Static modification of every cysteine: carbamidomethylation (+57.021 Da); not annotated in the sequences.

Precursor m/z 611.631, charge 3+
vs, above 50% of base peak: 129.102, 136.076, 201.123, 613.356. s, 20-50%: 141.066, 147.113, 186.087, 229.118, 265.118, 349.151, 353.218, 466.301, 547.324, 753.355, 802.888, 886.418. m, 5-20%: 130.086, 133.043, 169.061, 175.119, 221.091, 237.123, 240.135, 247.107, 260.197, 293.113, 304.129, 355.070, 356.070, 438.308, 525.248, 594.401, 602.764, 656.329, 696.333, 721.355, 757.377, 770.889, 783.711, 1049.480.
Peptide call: DIVNNLDNM[Oxidation]RDEQLK
Assignment confidence: good, 90%
PTMs: oxidation on M9; Chemical formula: C74H125N23O29S; Share of listed intensity explained: 34%; Bonds covered: 5 of 14; Protein: Apolipoprotein Ba (apoba, A0A8C4DSJ0); Order not shown by the fragments: D1-I2, N5-Q13
Annotated peaks: 147.113 = y1 +K, 260.197 = y2 +L, 696.333 = y11++, 753.355 = y12++ +N, 802.888 = y13++ +V, 229.118 = b2 +DI, 129.102 = y1-H2O, 130.086 = y1-NH3, 721.355 = y12-CH4SO++, 770.889 = y13-CH4SO++, 201.123 = a2

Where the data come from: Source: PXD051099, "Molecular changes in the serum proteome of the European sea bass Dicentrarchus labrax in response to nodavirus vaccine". The sample derives from Dicentrarchus labrax. Experimental condition: material: blood serum. Digestion: trypsin. Acquisition instrument: Orbitrap Exploris 480.